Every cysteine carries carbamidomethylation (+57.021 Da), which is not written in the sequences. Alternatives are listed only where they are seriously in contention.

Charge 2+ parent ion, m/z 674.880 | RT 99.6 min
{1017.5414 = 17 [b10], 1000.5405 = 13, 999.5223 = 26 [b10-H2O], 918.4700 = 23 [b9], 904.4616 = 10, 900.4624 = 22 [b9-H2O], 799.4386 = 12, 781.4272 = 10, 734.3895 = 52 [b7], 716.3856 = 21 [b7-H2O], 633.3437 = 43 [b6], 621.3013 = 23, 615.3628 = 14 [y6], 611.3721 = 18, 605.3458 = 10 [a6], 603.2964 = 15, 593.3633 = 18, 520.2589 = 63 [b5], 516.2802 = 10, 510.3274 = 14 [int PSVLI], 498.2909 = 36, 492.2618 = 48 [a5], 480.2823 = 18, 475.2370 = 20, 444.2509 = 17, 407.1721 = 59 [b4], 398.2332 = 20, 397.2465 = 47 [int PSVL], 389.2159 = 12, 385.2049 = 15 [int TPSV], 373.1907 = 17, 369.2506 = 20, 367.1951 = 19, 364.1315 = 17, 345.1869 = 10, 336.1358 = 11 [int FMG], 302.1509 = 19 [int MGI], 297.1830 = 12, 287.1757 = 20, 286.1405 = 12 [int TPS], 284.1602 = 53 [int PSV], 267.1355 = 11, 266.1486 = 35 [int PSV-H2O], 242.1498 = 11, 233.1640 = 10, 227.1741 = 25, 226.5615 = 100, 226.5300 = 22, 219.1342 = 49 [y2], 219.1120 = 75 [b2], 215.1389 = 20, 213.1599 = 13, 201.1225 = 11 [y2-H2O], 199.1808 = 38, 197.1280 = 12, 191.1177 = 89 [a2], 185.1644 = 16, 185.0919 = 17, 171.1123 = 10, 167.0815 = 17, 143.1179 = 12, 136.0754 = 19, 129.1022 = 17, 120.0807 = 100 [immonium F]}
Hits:
1) AFMGIITPSVLIS: confident, 99%
Calculated mass: 1347.7472 Da
Bonds covered: 8 of 12
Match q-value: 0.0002
Protein: Zn-dependent protease-like protein (Ferpe_1908, H9UEL4)
Residues the ladder does not order: A1-F2, M3-G4, P8-S9, I12-S13

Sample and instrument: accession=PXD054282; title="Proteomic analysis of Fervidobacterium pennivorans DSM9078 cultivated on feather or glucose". Organism: Fervidobacterium pennivorans DSM 9078. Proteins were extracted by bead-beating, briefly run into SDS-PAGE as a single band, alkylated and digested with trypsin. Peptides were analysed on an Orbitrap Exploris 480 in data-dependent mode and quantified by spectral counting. The sample: strain: DSM 9078; genome: CP003260. The sample was digested using trypsin. Spectra from Orbitrap Exploris 480.